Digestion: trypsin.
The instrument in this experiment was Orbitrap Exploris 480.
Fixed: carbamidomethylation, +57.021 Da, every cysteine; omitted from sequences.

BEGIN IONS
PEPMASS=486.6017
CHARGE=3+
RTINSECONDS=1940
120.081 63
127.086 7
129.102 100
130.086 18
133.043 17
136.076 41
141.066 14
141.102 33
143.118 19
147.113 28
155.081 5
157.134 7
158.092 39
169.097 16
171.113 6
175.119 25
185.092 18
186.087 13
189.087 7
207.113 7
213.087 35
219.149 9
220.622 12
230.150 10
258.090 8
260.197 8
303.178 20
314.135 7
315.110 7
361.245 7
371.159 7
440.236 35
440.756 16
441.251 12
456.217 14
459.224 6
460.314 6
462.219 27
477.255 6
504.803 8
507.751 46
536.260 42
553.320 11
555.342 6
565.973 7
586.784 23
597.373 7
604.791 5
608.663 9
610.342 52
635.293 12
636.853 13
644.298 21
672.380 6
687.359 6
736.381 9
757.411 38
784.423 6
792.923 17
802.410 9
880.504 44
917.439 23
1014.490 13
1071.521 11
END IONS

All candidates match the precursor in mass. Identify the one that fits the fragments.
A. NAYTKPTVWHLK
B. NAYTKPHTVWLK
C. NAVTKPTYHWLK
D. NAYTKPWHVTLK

Option D, NAYTKPWHVTLK. The b and y ions that match come to 8 for A, 8 for B, 5 for C and 11 for D.

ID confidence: very high
Peak labels:
* 129.10 = y1-H2O
* 130.09 = y1-NH3
* 136.08 = immonium Y
* 147.11 = y1
* 158.09 = a2
* 186.09 = b2
* 260.20 = y2
* 361.25 = y3
* 440.76 = y7²⁺
* 460.31 = y4
* 504.80 = y8²⁺
* 597.37 = y5
* 636.85 = y10²⁺
* 672.38 = y11²⁺
* 880.50 = y7